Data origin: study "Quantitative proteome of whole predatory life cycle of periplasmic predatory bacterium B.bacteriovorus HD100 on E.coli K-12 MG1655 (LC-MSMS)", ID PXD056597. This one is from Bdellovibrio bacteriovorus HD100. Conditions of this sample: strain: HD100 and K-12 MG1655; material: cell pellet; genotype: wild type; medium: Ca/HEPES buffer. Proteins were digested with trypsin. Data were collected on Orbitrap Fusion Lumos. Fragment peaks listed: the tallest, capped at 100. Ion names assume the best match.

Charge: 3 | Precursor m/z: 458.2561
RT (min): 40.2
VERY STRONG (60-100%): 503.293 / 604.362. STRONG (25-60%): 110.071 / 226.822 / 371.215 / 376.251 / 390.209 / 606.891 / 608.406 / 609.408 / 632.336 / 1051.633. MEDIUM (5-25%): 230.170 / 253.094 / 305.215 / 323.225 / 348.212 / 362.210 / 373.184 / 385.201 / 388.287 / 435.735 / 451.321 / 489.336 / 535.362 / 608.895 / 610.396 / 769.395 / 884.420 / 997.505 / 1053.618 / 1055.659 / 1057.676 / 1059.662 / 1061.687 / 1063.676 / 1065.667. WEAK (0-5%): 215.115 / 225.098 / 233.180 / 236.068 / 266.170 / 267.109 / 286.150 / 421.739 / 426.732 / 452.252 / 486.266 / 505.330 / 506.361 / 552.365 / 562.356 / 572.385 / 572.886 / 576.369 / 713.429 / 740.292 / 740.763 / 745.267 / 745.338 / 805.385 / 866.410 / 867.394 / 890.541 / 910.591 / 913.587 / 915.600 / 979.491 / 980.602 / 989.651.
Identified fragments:
110.071 immonium H
225.098 int(DH-CO)
253.094 int(DH)
267.109 int(HE)
286.150 y2-NH3
305.215 intact tag
362.210 b4-H2O++
371.215 b4++
373.184 y3-NH3
376.251 b1
385.201 y6++
390.209 y3
426.732 b5-H2O++
435.735 b5++
452.252 parent-H2O+++
486.266 y4-NH3
489.336 b2
503.293 y4
576.369 a3
604.362 b3
632.336 y5
769.395 y6
866.410 y7-H2O
867.394 y7-NH3
884.420 y7
979.491 y8-H2O
997.505 y8
Proposed sequence: (tmtpro)-AIDHELSQR (confidence 0.99)
PTMs: a TMTpro tag on the N-terminus | Chemical formula: C52[13C]7H98N16[15N]2O19 | Error: +2.4 ppm | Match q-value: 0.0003 | Taxon: Bdellovibrio bacteriovorus